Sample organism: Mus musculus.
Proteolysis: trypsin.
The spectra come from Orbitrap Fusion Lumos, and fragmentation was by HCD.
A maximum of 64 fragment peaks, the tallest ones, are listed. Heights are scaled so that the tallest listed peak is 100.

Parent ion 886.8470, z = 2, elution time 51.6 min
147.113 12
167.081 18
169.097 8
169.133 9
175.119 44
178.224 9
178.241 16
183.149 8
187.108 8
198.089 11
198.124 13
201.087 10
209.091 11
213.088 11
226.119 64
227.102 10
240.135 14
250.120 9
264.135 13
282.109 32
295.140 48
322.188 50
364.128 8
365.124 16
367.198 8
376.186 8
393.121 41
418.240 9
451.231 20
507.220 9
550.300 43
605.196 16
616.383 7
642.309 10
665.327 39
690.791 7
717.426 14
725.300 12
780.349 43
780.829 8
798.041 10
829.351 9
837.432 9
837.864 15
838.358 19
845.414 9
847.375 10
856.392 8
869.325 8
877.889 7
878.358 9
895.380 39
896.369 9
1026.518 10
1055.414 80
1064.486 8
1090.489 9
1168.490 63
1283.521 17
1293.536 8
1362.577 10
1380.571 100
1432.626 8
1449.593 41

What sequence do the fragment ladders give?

The precursor ion at m/z 886.8470 carries charge 2+, so its neutral mass is 1771.679 Da.

y series | from C-terminus | start H2O + H+ (19.018):
y1 175.119: +156.101 = R
y2 322.188: +147.069 = F
y3 451.231: +129.043 = E
y4 550.300: +99.069 = V
y5 665.327: +115.027 = D
y6 780.349: +115.022 = D
y7 895.380: +115.031 = D
y8 1055.414: +160.034 = C(+57.02)
y9 1168.490: +113.076 = L/I
y10 1283.521: +115.031 = D
y11 1380.571: +97.050 = P
What is left from the last y ion to MH+: 392.12 = a gap, not read here

The b ions, taken from the N-terminus, build up from a proton (1.007):
b2 226.119: +225.112 = tentatively P + Q, order unknown
b3 393.121: +167.002 = S(+79.97)
b5 605.196: +212.075 = tentatively D + P, order unknown

Partial sequence: (225.112 Da)S[Phospho]PDLC[Carbamidomethyl]DDDVEFR. L stands for leucine or isoleucine, which have the same mass.

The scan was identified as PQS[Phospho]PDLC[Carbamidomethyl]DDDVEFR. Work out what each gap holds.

The gap of 225.112 is PQ, calculated 225.111.
The peptide's calculated mass is 1771.676 Da.

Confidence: 99%
Explained peaks: y1 (175.12) | a2 (198.12) | b2-NH3 (209.09) | internal-PD (213.09) | b2 (226.12) | b3-H3PO4 (295.14) | y2 (322.19) | a3 (365.12) | internal-VEF (376.19) | b3 (393.12) | y3 (451.23) | b5-H3PO4 (507.22) | y4 (550.30) | b5 (605.20) | y5 (665.33) | y11^2 (690.79) | y12-H3PO4^2 (725.30) | y6 (780.35) | prec-H3PO4^2 (837.86) | prec-H3PO4^2 M+1 (838.36) | y7-NH3 (878.36) | y7 (895.38) | y8 (1055.41) | y9 (1168.49) | y10 (1283.52) | y11-H2O (1362.58) | y11 (1380.57) | y12-H3PO4 (1449.59)